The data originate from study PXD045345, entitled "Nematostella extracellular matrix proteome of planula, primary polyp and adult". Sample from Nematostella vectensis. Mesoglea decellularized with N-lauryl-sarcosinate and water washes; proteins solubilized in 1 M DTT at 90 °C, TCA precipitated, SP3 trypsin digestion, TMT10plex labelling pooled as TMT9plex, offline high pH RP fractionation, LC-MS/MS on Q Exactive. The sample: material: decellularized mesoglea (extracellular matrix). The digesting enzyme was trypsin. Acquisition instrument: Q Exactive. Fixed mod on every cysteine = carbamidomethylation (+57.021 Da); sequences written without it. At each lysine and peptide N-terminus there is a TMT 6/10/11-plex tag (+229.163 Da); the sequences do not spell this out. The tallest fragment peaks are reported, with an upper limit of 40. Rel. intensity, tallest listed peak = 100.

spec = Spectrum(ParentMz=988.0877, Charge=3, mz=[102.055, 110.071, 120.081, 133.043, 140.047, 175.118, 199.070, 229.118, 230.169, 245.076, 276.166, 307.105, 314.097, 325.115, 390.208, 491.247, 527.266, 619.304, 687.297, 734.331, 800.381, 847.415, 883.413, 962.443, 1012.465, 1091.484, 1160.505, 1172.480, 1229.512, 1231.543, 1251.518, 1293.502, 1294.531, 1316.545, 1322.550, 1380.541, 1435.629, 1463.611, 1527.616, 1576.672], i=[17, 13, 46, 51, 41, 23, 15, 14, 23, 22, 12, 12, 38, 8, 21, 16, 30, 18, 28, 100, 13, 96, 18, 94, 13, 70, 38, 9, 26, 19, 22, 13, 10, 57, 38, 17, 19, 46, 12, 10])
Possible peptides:
- TCQDLDECALFSGCEM(+15.99)LCHNTR, almost certain, 99%
PTMs: oxidation on M16; Mass error: +0.9 ppm; Explained intensity: 84%; Cleavages seen: 17 of 21; Protein's organism: Nematostella vectensis; Neutral mass: 2961.241 Da; Residues the ladder does not order: T1-C2, G13-M16
Matched peaks: 102.055 immonium E, 110.071 immonium H, 120.081 immonium F, 133.043 immonium C(cam), 175.118 y1, 229.118 internal DL, 230.169 tag ion, 245.076 internal DE, 276.166 y2, 390.208 y3, 491.247 b2, 527.266 y4, 619.304 b3, 687.297 y5, 734.331 b4, 800.381 y6, 847.415 b5, 883.413 y7-64, 962.443 b6, 1012.465 y8-64, 1091.484 b7, 1172.480 y19(2+), 1229.512 y10-64, 1251.518 b8, 1293.502 y10, 1316.545 y11-64, 1322.550 b9, 1380.541 y11, 1435.629 b10, 1463.611 y12-64, 1527.616 y12